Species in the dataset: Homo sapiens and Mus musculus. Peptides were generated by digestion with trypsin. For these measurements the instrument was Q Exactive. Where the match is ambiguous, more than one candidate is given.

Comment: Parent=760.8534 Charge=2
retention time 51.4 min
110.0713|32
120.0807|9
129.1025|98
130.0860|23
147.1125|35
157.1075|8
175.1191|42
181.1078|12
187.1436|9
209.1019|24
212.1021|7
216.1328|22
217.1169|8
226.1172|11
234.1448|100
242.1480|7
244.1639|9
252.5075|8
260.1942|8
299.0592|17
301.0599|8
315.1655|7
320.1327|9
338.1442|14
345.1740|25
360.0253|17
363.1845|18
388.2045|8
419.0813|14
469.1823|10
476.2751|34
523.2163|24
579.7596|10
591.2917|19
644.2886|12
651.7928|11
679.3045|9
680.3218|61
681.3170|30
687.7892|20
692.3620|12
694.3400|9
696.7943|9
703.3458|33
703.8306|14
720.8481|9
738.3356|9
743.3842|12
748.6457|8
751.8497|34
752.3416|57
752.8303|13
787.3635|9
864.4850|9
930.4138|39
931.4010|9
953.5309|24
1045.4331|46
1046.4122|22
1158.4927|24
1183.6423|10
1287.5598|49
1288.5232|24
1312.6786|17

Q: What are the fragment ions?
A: 147.11 y1, 234.14 y2, 363.18 y3, 476.28 y4, 591.29 y5, 703.35 y11++, 930.41 b7, 1045.43 b8, 523.22 b8++, 579.76 b9++, 1287.56 b10, 644.29 b10++, 687.79 b11++, 129.10 y1-H2O, 130.09 y1-NH3, 217.12 y2-NH3, 345.17 y3-H2O, 694.34 y11-H2O++, 226.12 b2-H2O, 216.13 a2, 751.85 prec-H2O++, 752.34 prec-NH3++

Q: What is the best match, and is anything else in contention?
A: DKDRNWDDIESK
P(correct): 99%

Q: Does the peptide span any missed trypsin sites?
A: Yes, 2: after K2 and R4.

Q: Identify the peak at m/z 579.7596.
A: Identity of m/z 579.7596: b9++ - the first 9 residues (DKDRNWDDI), charge 2+.